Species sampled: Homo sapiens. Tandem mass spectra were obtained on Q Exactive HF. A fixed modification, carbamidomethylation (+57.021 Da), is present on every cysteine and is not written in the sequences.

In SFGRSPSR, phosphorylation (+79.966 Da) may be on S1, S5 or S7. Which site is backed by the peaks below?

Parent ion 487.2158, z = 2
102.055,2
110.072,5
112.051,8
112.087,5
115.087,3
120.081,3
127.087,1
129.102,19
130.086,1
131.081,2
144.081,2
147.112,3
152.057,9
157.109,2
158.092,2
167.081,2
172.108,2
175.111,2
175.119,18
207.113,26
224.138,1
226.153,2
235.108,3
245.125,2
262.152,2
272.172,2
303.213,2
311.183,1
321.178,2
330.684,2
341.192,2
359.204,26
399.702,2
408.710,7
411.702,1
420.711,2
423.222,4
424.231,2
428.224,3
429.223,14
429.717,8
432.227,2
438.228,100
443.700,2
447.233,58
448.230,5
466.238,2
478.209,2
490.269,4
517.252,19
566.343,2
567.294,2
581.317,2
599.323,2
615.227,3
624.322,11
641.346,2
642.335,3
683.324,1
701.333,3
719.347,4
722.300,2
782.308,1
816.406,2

Ion evidence (y2 at 262.152, y3 at 359.204 and b5 at 615.227) fits S5, not S7. The signal assigned to b2 at 235.108, y7++ at 443.700 and b4 at 448.230 is compatible with S5 and not with S1. The site is S5: SFGRS(+79.97)PSR.

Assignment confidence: 0.99
Labelled peaks: imm. R-NH3 (112.087) | imm. F (120.081) | y1-H2O (157.109) | y1-NH3 (158.092) | y1 (175.119) | a2 (207.113) | b2 (235.108) | y2-NH3 (245.125) | y2 (262.152) | y6-H3PO4++ (321.178) | y3-H2O (341.192) | y3 (359.204) | y4-H3PO4 (428.224) | precursor-H3PO4++ (438.228) | y7++ (443.700) | b4 (448.230) | precursor-H2O++ (478.209) | b5-H3PO4 (517.252) | b5 (615.227) | y6-H3PO4 (641.346) | b7-H3PO4 (701.333) | y6-NH3 (722.300)